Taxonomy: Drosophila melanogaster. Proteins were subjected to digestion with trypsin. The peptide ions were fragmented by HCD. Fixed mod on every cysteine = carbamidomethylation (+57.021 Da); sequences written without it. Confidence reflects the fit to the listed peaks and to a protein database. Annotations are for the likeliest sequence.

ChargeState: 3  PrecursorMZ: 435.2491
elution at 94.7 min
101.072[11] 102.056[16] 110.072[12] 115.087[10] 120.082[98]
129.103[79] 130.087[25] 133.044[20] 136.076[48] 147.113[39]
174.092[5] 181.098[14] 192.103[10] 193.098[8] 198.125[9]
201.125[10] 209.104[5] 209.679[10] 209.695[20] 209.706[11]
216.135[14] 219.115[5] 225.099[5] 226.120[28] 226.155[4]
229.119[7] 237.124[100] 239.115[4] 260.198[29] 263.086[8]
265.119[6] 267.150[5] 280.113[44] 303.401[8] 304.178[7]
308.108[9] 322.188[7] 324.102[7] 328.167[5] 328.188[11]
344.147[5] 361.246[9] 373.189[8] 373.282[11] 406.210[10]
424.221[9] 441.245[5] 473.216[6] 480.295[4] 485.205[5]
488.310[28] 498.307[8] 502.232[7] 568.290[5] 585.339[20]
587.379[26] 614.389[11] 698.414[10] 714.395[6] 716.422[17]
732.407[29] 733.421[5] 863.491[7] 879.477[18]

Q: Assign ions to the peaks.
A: 101.072: Imm-Q | 102.056: Imm-E | 120.082: Imm-F | 129.103: y1-H2O | 130.087: y1-NH3 | 147.113: y1 | 198.125: b2-H2O | 216.135: b2 | 260.198: y2 | 328.188: VDI internal | 344.147: EVD internal | 373.189: PQF internal | 373.282: y3 | 424.221: b4-NH3 | 441.245: b4 | 488.310: y4 | 502.232: PQFE internal | 587.379: y5 | 698.414: y6-H2O | 716.422: y6 | 863.491: y7

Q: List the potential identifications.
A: SKPQFEVDIIK
Probability correct: 99%
Probably co-isolated: TYCFFSHTIK, charge 3, m/z 435.21; its peaks: 265.119: b2 | 361.246: y3 | 498.307: y4 | 585.339: y5 | 732.407: y6 | 879.477: y7